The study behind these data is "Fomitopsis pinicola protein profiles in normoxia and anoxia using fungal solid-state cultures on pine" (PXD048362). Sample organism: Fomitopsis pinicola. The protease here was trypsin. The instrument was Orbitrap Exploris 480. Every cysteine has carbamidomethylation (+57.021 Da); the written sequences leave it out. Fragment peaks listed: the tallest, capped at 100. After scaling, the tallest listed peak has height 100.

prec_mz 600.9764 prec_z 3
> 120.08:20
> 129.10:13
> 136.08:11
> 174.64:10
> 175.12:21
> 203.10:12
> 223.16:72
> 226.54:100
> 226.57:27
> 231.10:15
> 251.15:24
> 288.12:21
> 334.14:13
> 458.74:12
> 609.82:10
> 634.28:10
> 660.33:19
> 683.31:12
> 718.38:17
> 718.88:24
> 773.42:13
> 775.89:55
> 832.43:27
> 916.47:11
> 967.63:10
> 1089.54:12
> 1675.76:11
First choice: HIDFALTSPYGGGRPGR, 90%
PTMs: none | Chemical formula: C80H121N25O23 | Calculated monoisotopic mass: 1799.9067 Da | Precursor error: +0.4 ppm | Measured neutral mass: 1799.907 Da | Order not shown by the fragments: F4-S8, P9-G16
Identified fragments: 120.08 [immonium F], 136.08 [immonium Y], 175.12 [y1], 223.16 [a2], 251.15 [b2], 334.14 [int(DFA)], 458.74 [y9 2+], 718.38 [y14 2+], 718.88 [y14 2+ 13C], 775.89 [y15 2+], 832.43 [y16 2+], 916.47 [y9]